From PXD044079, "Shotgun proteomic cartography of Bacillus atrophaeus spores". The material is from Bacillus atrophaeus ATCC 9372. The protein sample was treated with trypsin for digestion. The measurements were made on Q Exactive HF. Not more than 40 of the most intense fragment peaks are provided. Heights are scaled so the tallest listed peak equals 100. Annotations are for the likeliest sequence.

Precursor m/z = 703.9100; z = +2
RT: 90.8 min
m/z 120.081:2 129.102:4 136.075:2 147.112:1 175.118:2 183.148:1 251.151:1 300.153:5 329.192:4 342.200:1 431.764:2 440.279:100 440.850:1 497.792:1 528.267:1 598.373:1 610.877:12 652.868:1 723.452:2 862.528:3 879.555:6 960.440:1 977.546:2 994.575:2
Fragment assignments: y1 at 175.118; b3 at 300.153; y3 at 329.192; int(DIL) at 342.200; y8-NH3++ at 431.764; y8++ at 440.279; y9++ at 497.792; b5 at 528.267; y5 at 598.373; y11++ at 610.877; y8-NH3 at 862.528; y8 at 879.555; y9-NH3 at 977.546; y9 at 994.575
Potential peptides:
#1 ADILDPALLRPGR | 0.99
Mods: none | Share of listed intensity explained: 90% | Protein: ATP-dependent zinc metalloprotease FtsH (ftsH, A0ABN3ZFS3) | Protein positions: 309-321 | Organism: Bacillus atrophaeus | Stretches of unproven order: A1-D2, P6-L8, L9-R10, P11-G12